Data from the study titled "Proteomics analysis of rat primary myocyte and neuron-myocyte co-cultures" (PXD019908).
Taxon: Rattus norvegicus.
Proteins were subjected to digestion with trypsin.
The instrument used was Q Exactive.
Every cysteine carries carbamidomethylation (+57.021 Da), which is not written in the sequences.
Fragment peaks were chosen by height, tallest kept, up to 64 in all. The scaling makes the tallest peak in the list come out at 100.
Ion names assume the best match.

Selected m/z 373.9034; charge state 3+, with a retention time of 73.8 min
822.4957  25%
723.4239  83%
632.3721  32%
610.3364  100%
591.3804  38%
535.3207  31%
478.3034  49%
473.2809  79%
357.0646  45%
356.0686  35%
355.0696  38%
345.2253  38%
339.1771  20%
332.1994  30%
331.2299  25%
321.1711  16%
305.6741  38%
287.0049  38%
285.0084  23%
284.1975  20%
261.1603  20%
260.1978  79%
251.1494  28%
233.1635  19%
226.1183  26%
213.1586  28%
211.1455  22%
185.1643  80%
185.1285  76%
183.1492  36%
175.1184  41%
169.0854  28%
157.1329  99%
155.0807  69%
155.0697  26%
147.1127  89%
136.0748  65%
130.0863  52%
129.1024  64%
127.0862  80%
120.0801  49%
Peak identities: 175.12: y1 +R; 345.23: y3 +LG; 473.28: y4 +Q; 610.34: y5 +H; 305.67: y5++; 723.42: y6 +L; 822.50: y7 +V; 185.13: b2 +LA; 157.13: a2; 284.20: internal ALV
Proposed peptide: LALVLHQLGR
How sure: 99%
Other possibilities: none
PTMs: none; Elemental formula: C51H90N16O12; Error: -3.6 ppm; Share of listed intensity explained: 32%; Source protein: Tetratricopeptide repeat protein 7B (Ttc7b, A0A8I6A7F1); Order not shown by the fragments: L1-A2, L8-G9